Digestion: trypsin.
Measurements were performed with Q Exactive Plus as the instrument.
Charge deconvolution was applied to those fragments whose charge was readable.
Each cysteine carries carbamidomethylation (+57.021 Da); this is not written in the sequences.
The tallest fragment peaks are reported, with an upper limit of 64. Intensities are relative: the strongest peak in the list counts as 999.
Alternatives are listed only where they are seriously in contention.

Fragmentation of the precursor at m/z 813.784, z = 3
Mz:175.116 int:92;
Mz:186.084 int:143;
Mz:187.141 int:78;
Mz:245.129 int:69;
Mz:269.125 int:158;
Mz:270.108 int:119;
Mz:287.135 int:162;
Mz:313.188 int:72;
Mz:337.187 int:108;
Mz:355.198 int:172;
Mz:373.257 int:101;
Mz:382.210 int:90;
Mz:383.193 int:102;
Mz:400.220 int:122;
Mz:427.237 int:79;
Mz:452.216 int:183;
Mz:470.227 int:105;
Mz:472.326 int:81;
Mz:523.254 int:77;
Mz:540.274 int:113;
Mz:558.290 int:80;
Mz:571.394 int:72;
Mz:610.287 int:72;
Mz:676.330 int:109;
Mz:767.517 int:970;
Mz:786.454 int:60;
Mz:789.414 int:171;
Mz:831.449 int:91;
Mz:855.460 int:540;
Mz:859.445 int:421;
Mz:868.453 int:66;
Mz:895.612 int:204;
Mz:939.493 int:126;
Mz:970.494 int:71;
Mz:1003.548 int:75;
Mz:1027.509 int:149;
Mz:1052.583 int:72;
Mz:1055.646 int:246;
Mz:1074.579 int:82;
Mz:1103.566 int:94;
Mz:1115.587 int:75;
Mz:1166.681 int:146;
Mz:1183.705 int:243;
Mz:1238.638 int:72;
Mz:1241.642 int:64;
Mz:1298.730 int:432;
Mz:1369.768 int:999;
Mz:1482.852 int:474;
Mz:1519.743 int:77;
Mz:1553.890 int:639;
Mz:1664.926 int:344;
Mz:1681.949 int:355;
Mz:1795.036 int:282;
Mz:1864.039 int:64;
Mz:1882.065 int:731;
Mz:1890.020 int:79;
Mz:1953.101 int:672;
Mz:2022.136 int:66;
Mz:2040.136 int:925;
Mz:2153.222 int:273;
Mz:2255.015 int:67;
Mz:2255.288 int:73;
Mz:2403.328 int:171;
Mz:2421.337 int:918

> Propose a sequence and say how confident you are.
QGTLSASLQAIADQCKPVVVVVR
ID confidence: high

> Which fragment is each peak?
{"269.125": "b3-H2O", "270.108": "b3-NH3", "287.135": "b3", "313.188": "int LQA", "373.257": "y3", "382.210": "b4-H2O", "383.193": "b4-NH3", "400.220": "b4", "470.227": "b5-NH3", "472.326": "y4", "540.274": "b6-H2O", "558.290": "b6", "571.394": "y5", "767.517": "y7", "868.453": "b9-H2O", "895.612": "y8", "939.493": "b10-H2O", "1052.583": "b11-H2O", "1055.646": "y9", "1074.579": "b21-H2O++", "1166.681": "y10-NH3", "1183.705": "y10", "1238.638": "b13-H2O", "1298.730": "y11", "1369.768": "y12", "1482.852": "y13", "1553.890": "y14", "1664.926": "y15-NH3", "1681.949": "y15", "1795.036": "y16", "1864.039": "y17-H2O", "1882.065": "y17", "1953.101": "y18", "2022.136": "y19-H2O", "2040.136": "y19", "2153.222": "y20"}

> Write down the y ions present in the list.
y3, y4, y5, y7, y8, y9, y10, y11, y12, y13, y14, y15, y16, y17, y18, y19 and y20.

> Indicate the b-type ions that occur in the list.
b3, b4 and b6.